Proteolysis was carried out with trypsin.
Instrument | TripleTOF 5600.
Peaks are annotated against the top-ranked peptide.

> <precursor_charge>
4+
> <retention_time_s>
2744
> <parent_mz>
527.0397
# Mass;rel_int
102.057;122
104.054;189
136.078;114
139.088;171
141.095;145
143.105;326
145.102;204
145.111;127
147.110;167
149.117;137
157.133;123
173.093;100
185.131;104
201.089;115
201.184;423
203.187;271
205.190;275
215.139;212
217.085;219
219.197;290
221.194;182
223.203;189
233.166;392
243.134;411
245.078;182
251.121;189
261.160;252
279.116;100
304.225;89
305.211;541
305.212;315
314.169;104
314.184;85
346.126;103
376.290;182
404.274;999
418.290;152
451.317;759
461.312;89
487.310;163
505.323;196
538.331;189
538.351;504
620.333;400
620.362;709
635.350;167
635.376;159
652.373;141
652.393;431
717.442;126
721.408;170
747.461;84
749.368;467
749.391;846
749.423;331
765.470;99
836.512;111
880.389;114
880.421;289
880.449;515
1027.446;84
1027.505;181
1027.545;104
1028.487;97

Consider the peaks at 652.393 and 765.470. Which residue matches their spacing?
Spacing 113.077 -> leucine or isoleucine (L/I), residue mass 113.084.

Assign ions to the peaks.
451.317 [y1], 538.351 [y2], 652.393 [y3], 765.470 [y4], 836.512 [y5], 404.274 [b1], 505.323 [b2], 620.362 [b3], 749.391 [b4], 880.449 [b5], 1027.505 [b6], 261.160 [y2-NH3++], 635.376 [y3-NH3], 747.461 [y4-H2O], 487.310 [b2-H2O], 376.290 [a1], 215.139 [LE-CO internal], 243.134 [LE internal], 245.078 [DE internal], 251.121 [MF-CO internal], 279.116 [MF internal], 314.169 [LEA internal], 346.126 [TDE internal], 104.054 [immonium M], 305.212 [cleaved tag]

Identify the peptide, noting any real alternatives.
(+304.21)-VTDEMFLEALNSK(+304.21) - 0.99

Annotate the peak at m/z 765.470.
The annotation at m/z 765.470 is y4, which stands for the last 4 residues (LNSK), charge 1+.

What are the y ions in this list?
y1, y2, y3, y4 and y5.

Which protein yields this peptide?
Unconventional myosin-Id (MYO1E, A0ABI7Y7B4), residues 522 to 534.